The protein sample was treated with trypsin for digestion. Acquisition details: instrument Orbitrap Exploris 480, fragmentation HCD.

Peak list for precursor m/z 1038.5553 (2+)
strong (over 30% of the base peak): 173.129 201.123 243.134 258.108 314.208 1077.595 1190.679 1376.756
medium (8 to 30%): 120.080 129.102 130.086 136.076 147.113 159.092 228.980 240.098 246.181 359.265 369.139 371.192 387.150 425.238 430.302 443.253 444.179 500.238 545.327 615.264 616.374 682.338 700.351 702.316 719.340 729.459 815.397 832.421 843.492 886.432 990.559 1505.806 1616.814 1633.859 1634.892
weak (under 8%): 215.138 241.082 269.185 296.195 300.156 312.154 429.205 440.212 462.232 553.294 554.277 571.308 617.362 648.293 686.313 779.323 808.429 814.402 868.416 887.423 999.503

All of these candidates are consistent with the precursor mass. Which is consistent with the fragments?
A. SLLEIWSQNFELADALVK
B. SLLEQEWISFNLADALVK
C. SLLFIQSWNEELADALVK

Answer: B

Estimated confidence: 99%
Peak annotations:
| m/z | ion |
|---|---|
| 120.080 | imm F |
| 129.102 | y1-H2O |
| 130.086 | y1-NH3 |
| 147.113 | y1 |
| 159.092 | imm W |
| 173.129 | a2 |
| 201.123 | b2 |
| 215.138 | internal LE-CO |
| 240.098 | internal EQ-H2O |
| 243.134 | internal LE |
| 246.181 | y2 |
| 258.108 | internal EQ |
| 296.195 | b3-H2O |
| 300.156 | internal LAD |
| 314.208 | b3 |
| 359.265 | y3 |
| 369.139 | internal EQE-H2O |
| 371.192 | internal LEQ |
| 387.150 | internal EQE |
| 425.238 | b4-H2O |
| 430.302 | y4 |
| 443.253 | b4 |
| 462.232 | internal ISFN |
| 500.238 | internal LEQE |
| 545.327 | y5 |
| 553.294 | b5-H2O |
| 554.277 | b5-NH3 |
| 571.308 | b5 |
| 682.338 | b6-H2O |
| 700.351 | b6 |
| 808.429 | y14-H2O^2 |
| 843.492 | y8 |
| 868.416 | b7-H2O |
| 886.432 | b7 |
| 990.559 | y9 |
| 1077.595 | y10 |
| 1190.679 | y11 |
| 1376.756 | y12 |
| 1505.806 | y13 |
| 1633.859 | y14 |